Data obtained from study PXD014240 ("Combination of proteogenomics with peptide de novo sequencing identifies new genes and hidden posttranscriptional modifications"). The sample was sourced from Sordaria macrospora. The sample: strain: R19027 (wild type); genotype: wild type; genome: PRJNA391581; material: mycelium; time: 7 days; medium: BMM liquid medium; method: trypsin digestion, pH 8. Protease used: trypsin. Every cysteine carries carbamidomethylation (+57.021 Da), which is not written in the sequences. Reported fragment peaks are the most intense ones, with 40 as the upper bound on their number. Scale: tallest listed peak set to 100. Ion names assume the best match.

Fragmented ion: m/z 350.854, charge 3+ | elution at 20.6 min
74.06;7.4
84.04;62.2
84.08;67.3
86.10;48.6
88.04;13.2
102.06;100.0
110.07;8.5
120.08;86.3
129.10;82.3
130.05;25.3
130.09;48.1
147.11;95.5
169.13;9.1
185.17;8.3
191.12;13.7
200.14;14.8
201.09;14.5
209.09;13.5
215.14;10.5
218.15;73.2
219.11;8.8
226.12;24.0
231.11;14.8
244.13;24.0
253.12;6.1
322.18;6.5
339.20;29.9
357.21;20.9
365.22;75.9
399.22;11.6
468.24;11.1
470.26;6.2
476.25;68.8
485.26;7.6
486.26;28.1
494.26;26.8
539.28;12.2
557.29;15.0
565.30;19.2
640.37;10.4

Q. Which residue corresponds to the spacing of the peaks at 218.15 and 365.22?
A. Difference 147.07, in line with phenylalanine (F) (residue mass 147.07).

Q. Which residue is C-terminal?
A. Residue: lysine (K).

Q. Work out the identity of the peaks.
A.
y1^2+ 74.06
E-H2O immonium 84.04
K-NH3 immonium 84.08
L/I immonium 86.10
a1 88.04
E immonium 102.06
F immonium 120.08
y1-H2O 129.10
y1-NH3 130.09
y1 147.11
int(FA-CO) 191.12
y2-H2O 200.14
int(EA) 201.09
y2 218.15
int(FA) 219.11
b2-H2O 226.12
b2 244.13
b3-H2O 339.20
b3 357.21
y3 365.22
b4-H2O 468.24
y4-H2O 476.25
b4 486.26
y4 494.26
b5-H2O 539.28
b5 557.29
y5 565.30

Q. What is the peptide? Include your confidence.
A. DKLEAEFAK 99%

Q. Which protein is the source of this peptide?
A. DNA polymerase epsilon subunit D (SMACR_02803, A0A8S8ZXT3), residues 214 to 222.

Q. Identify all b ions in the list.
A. b2, b3, b4 and b5.

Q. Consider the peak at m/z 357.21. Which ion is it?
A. Assignment for m/z 357.21: b3, i.e. the first 3 residues (DKL), charge 1+.